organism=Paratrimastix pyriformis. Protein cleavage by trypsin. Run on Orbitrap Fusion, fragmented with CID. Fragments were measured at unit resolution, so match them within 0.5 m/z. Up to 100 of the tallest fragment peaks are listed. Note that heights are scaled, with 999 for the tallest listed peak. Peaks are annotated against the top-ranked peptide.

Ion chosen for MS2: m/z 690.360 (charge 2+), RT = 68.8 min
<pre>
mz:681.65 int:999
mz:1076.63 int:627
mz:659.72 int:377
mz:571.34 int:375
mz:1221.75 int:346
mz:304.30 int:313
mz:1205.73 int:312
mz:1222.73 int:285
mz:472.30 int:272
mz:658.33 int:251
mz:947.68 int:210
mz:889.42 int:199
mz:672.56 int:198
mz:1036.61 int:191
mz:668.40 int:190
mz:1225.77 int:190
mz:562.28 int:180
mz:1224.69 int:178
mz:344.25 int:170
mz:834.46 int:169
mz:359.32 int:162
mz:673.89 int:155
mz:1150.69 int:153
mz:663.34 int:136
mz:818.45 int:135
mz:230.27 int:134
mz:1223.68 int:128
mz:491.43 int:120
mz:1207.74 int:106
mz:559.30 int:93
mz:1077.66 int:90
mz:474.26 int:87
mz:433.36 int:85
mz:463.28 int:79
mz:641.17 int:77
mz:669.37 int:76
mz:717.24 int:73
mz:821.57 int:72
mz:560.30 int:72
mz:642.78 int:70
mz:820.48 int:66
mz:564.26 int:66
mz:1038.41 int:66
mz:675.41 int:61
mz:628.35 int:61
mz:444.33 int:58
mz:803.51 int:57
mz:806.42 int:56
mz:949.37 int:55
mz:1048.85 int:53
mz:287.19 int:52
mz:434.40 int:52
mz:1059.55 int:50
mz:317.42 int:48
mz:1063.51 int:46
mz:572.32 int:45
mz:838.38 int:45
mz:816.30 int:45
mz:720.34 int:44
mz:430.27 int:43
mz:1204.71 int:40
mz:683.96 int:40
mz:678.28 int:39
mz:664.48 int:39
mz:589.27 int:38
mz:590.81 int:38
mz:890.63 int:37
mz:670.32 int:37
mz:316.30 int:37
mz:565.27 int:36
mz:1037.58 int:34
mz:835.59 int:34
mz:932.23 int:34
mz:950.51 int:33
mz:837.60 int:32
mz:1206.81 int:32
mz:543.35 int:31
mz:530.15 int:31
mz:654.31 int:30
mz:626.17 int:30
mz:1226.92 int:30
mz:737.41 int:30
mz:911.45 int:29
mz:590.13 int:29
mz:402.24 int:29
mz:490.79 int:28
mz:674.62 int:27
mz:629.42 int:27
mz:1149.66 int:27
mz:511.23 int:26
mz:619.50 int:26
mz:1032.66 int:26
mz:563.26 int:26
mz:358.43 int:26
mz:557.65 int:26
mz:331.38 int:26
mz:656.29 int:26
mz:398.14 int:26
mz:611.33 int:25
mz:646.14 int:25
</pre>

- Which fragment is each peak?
  287.19 [y2-NH3] | 304.30 [y2] | 316.30 [a1] | 344.25 [b1] | 359.32 [y6²⁺] | 433.36 [y3] | 463.28 [a2] | 474.26 [b2-NH3] | 491.43 [b2] | 562.28 [b3] | 563.26 [b3 isotope] | 663.34 [b4] | 664.48 [b4 isotope] | 681.65 [parent-H2O²⁺] | 720.34 [b5] | 818.45 [y7] | 834.46 [b6] | 835.59 [b6 isotope] | 889.42 [y8] | 947.68 [b7] | 1036.61 [y9] | 1037.58 [y9 isotope] | 1059.55 [b8-NH3] | 1076.63 [b8] | 1077.66 [b8 isotope] | 1205.73 [b9] | 1206.81 [b9 isotope]

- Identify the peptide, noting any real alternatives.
  [TMT6plex]-NFATGNLEER (99%)

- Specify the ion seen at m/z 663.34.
  Identity of m/z 663.34: b4 - the first 4 residues (NFAT), charge 1+.

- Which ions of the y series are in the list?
  y2, y3, y6, y7, y8 and y9.

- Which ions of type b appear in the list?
  b1, b2, b3, b4, b5, b6, b7, b8 and b9.